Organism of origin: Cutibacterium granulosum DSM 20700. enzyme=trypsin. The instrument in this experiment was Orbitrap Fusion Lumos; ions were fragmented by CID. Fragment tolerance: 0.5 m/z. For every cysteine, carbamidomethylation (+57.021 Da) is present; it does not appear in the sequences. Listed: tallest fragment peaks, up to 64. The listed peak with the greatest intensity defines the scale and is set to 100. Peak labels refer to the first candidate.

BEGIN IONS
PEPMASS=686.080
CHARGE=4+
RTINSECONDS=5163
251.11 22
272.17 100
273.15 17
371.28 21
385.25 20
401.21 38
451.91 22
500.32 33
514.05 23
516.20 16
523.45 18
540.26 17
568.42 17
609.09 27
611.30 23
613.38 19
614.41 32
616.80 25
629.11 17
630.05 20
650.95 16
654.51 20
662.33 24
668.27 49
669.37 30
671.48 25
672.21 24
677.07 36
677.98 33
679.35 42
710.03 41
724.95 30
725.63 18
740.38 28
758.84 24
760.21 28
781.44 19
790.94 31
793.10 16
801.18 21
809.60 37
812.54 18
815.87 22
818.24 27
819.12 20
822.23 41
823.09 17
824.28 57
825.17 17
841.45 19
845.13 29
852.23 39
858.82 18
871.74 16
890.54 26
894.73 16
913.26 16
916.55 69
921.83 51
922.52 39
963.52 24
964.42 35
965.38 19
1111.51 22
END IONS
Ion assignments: 272.17 [y2 +PR] | 401.21 [y3 +E] | 516.20 [y4 +D] | 679.35 [y5 +Y] | 710.03 [y12 2+] | 852.23 [y14 2+ +FH] | 671.48 [y17 3+ +HTA] | 790.94 [b15 2+] | 824.28 [b22 3+] | 251.11 [a2] | 662.33 [b12 2+ or y5-NH3] | 963.52 [y7 or b18 2+]
Best hit: DYTGHGVHTAFHSGLVVFHYDEPR
Confidence: very likely, 90%
Could also be: n/a
PTMs: none; Elemental formula: C125H173N35O36; Monoisotopic mass: 2740.2782 Da; Share of listed intensity explained: 26%; Taxon: Cutibacterium granulosum